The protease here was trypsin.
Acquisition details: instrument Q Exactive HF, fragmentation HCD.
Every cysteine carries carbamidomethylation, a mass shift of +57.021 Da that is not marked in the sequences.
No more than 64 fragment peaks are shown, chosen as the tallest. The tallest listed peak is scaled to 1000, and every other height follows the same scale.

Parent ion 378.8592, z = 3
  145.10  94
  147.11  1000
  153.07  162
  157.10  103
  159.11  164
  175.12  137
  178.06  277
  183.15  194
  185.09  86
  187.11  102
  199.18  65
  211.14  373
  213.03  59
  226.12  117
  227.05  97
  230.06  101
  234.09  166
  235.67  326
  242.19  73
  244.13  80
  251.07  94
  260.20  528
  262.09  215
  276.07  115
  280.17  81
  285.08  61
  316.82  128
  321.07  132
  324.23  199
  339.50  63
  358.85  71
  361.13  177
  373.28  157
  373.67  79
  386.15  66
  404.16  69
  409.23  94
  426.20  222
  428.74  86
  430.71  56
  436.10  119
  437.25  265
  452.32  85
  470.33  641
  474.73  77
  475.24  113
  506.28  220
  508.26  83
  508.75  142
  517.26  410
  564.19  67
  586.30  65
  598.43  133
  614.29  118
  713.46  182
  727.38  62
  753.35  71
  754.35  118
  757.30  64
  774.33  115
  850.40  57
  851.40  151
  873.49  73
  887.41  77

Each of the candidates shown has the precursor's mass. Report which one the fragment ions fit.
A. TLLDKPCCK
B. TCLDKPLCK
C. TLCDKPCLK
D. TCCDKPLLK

D - TCCDKPLLK.

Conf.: very strong, 99%
Labelled peaks: y1+ (147.11), y2+ (260.20), y3+ (373.28), y4+ (470.33), y4++ (235.67), y5+ (598.43), y6+ (713.46), y7+ (873.49), y7++ (437.25), y8++ (517.26), b2+ (262.09), y2-H2O+ (242.19), y4-H2O+ (452.32), y7-NH3++ (428.74), y8-H2O++ (508.26), y8-NH3++ (508.75), a2+ (234.09), internal-PL-CO (183.15), internal-PL (211.14), internal-DK (244.13), internal-CD (276.07), internal-CC (321.07), internal-PLL (324.23), internal-CDK (404.16), internal-CCD (436.10), internal-CCDK (564.19)